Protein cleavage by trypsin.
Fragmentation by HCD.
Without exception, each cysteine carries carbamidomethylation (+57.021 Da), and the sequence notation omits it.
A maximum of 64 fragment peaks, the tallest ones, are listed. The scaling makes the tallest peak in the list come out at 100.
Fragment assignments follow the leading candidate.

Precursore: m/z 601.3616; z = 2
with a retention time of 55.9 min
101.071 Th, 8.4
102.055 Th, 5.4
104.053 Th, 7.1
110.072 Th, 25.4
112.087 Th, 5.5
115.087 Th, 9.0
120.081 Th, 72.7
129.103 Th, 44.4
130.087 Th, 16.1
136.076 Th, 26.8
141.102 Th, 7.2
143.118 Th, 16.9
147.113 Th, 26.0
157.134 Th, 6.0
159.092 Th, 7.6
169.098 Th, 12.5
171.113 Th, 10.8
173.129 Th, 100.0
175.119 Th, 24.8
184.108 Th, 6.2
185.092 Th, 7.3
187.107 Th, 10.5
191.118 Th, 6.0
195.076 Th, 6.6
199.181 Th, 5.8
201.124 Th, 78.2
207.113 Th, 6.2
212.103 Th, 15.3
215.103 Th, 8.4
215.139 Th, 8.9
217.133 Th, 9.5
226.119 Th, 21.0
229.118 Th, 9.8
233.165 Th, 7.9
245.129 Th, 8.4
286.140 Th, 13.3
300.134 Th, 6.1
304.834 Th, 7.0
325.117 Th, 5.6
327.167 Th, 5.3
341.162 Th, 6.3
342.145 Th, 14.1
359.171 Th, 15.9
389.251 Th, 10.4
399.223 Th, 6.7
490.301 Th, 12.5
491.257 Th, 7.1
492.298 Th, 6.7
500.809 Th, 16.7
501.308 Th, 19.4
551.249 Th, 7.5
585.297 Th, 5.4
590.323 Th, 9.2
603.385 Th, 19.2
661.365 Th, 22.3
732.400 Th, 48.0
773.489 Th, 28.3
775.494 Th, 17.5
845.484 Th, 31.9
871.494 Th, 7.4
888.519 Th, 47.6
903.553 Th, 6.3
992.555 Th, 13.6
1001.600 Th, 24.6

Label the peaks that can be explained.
[(147.113, "y1+ +K"), (389.251, "y3+ +NK"), (490.301, "y4+ +T"), (603.385, "y5+ +L"), (773.489, "y7+ +GI"), (888.519, "y8+ +D"), (1001.600, "y9+ +I"), (501.308, "y9++"), (201.124, "b2+ +SL"), (129.103, "y1-H2O+"), (130.087, "y1-NH3+"), (871.494, "y8-NH3+"), (492.298, "y9-H2O++"), (173.129, "a2+"), (286.140, "int(IDG)"), (399.223, "int(LIDG)")]

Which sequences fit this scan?
SLIDGILTNKK - near certain

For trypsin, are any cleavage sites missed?
1 left uncut: after K10.

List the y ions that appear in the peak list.
y1, y3, y4, y5, y7, y8 and y9.

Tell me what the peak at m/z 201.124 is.
What appears at m/z 201.124 is b2+, namely the first 2 residues (SL), charge 1+.

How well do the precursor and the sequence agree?
The mass error is +0.7 ppm, as the calculated m/z is 601.3612.